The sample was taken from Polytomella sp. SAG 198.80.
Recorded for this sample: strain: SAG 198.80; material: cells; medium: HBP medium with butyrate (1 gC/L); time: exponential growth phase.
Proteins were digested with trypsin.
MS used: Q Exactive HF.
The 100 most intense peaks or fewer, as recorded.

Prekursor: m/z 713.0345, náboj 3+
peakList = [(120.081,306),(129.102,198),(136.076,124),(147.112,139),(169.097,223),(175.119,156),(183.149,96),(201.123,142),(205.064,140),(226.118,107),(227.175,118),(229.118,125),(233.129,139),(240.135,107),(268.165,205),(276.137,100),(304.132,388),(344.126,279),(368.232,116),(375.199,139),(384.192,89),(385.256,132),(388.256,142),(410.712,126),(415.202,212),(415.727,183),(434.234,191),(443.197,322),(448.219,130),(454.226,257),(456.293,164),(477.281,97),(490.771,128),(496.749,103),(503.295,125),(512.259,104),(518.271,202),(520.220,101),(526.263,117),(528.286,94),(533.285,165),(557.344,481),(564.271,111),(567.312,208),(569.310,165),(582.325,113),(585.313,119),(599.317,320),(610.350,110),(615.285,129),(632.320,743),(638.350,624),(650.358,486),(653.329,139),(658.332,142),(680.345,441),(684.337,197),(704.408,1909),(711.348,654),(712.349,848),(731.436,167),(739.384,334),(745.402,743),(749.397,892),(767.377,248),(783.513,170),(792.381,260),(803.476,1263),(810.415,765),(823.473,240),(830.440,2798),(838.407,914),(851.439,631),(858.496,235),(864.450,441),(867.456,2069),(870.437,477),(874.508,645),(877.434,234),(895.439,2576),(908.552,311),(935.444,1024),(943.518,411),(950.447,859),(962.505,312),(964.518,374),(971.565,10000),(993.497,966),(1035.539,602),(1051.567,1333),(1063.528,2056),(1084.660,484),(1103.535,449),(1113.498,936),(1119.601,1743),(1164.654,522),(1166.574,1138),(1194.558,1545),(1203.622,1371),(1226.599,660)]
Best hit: RVYNFSAGPAMLPMDVLQK
Conf.: near certain
Calculated mass: 2136.0860 Da
Cleavages seen: 11 of 18
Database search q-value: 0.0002
Protein match: Phosphoserine aminotransferase (PPAR00522_LOCUS22059, A0A7S0VRF6)
Residues: 37-55
Interpreted peaks: {"147.112": "y1", "388.256": "y3", "830.440": "y7", "415.727": "y7++", "943.518": "y8", "533.285": "b4", "680.345": "b5", "767.377": "b6", "384.192": "b6++", "838.407": "b7", "895.439": "b8", "448.219": "b8++", "496.749": "b9++", "1063.528": "b10", "1194.558": "b11", "129.102": "y1-H2O", "585.313": "y5-NH3", "120.081": "b2-NH3++", "410.712": "b7-H2O++", "877.434": "b8-H2O", "739.384": "a6", "1035.539": "a10", "1166.574": "a11", "226.118": "internal AGP", "344.126": "internal PMD", "443.197": "internal PMDV", "684.337": "internal PMDVLQ", "136.076": "immonium Y"}
Probably co-isolated: ATDKPFQM(ox)PIEDVFSIAGR/3 at m/z 713.36, with y1 175.119, y5 503.295, y6 650.358, y8 864.450, y9 993.497